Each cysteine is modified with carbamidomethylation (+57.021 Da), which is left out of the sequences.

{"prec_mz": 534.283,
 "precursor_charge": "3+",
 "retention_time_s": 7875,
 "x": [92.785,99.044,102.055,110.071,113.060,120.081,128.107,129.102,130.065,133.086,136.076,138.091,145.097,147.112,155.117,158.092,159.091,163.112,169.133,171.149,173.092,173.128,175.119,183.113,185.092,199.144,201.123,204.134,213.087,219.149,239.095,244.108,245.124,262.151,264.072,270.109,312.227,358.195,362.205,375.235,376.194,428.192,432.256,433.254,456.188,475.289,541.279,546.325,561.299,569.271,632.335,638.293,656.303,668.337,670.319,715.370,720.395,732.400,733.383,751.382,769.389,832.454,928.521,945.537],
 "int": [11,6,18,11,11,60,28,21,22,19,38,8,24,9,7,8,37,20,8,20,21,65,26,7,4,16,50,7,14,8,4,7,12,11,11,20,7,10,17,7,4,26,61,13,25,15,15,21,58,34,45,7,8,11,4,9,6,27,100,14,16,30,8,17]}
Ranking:
  VTPDGWLVTAEGLSR 0.99
PTMs: none | Chemical formula: C71H113N19O23 | Monoisotopic mass: 1599.8257 Da | Matched intensity: 60% | Backbone bonds with an ion: 11 of 14 | Organism: Homo sapiens | Observed mass: 1599.827 Da
Fragment annotation: 733.38 -> y(7); 173.13 -> a(2); 432.26 -> y(4); 561.30 -> y(5); 201.12 -> b(2); 632.34 -> y(6); 159.09 -> imm W; 569.27 -> int(PDGWL); 832.45 -> y(8); 175.12 -> y(1); 456.19 -> int(PDGW); 145.10 -> int(TA-CO); 173.09 -> int(TA); 270.11 -> int(PDG); 102.06 -> imm E; 945.54 -> y(9); 769.39 -> b(7); 751.38 -> y(14) 2+; 213.09 -> int(PD); 245.12 -> y(2)-NH3; 262.15 -> y(2); 668.34 -> int(PDGWLV); 715.37 -> y(7)-H2O; 158.09 -> y(1)-NH3; 656.30 -> b(6); 183.11 -> b(2)-H2O; 244.11 -> int(GW); 638.29 -> b(6)-H2O; 375.24 -> y(3); 185.09 -> int(PD-CO)

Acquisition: organism=Homo sapiens. Peptides were generated by digestion with trypsin. Precursor fragmentation: HCD.